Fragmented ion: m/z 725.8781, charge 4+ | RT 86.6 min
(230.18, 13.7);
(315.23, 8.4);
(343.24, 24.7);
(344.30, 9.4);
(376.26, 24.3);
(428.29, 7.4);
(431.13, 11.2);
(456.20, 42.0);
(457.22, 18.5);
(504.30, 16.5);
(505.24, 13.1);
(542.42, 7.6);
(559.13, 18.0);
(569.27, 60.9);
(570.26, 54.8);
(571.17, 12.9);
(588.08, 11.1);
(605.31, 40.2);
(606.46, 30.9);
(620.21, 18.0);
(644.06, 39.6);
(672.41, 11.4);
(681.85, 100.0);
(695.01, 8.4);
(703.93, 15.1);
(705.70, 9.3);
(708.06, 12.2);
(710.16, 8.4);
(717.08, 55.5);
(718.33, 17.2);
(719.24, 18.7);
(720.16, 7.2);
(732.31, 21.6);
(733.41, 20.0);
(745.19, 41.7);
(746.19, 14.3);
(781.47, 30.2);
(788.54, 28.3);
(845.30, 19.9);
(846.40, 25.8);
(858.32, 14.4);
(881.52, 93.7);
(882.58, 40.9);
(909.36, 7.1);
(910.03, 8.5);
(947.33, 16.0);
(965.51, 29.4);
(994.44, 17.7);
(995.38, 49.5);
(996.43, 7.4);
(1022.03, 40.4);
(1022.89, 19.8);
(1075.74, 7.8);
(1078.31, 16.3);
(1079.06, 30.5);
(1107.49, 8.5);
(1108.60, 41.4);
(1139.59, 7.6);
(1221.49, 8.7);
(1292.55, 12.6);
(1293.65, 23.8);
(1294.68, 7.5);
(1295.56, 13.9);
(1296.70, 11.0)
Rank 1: (tmt)-LTEHQVAEPPEDWPALIWQQQR
Certainty: very strong
Error: +0.5 ppm
Share of listed intensity explained: 30%
Cleavages seen: 10 of 21
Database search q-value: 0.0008
Protein match: Enhancer of mRNA-decapping protein 4 (Edc4, Q3UJB9)
Species: Mus musculus
Precursor neutral mass: 2899.483 Da
Order not fixed by the main ion series: T2-A7, P9-D12, P14-A15, Q20-R22
Fragment matches:
a1: 315.23
b1: 343.24
y3: 431.13
y4-NH3: 542.42
y4: 559.13
b8²⁺: 569.27
y5: 745.19
y5 isotope: 746.19
b12²⁺: 788.54
y6: 858.32
b13²⁺: 881.52
y15²⁺: 947.33
b15²⁺: 965.51
b16²⁺: 1022.03
b17²⁺: 1079.06
y9: 1139.59

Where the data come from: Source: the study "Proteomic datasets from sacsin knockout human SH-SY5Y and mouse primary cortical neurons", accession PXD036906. The analysed material came from Mus musculus. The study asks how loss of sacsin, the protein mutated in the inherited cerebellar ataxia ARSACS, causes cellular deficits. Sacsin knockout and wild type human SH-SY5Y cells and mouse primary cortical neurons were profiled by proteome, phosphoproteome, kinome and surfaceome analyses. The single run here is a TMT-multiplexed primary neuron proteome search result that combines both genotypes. For digestion, trypsin was used. These are CID spectra. The fragment scans are low resolution (about ±0.5 m/z).